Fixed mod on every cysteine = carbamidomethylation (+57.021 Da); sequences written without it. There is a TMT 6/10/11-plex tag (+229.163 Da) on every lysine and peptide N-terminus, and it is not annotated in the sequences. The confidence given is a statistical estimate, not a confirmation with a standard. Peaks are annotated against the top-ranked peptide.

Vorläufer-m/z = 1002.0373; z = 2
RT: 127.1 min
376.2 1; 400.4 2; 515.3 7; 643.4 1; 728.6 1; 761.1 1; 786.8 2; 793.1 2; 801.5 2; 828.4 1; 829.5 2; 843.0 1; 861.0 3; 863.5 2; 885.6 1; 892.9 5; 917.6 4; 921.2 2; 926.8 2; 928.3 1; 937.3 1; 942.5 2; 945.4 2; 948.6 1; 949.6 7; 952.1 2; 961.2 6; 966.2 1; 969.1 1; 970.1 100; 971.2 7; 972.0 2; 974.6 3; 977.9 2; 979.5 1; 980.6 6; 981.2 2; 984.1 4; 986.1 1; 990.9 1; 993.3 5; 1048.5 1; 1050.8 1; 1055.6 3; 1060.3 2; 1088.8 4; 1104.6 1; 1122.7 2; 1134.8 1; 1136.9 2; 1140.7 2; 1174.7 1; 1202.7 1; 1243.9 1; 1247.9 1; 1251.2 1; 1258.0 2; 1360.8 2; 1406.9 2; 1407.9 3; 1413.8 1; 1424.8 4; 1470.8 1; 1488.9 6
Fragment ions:
y12 1360.8
y13 1488.9
b2 400.4
b3 515.3
b6 829.5
b7 942.5
b8 1055.6
b15 2+ 949.6
Rank 1: AVDQSVLLM[Oxidation]RPEAELS
Estimated confidence: confident, 99%
Modifications: oxidation on M9
Share of listed intensity explained: 13%
Backbone bonds with an ion: 7 of 15
Protein: Alpha-2-macroglobulin (A2M, Q7SIH1)
Position in protein: 599-614
Measured neutral mass: 2002.060 Da
Stretches of unproven order: A1-V2, S5-V6, M9-L15

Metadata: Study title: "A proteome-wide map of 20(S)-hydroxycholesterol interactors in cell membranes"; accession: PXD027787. Sample: Mus musculus. Experimental condition: strain: NIH3T3; material: cell lysate; extract: biotinylated 20(S)-hydroxycholesterol probe pulldown; method: TMT10plex labelling, real-time search. Enzyme used for proteolysis: trypsin. MS/MS fragmentation: CID. Low-resolution MS/MS; allow 0.5 m/z on fragment masses.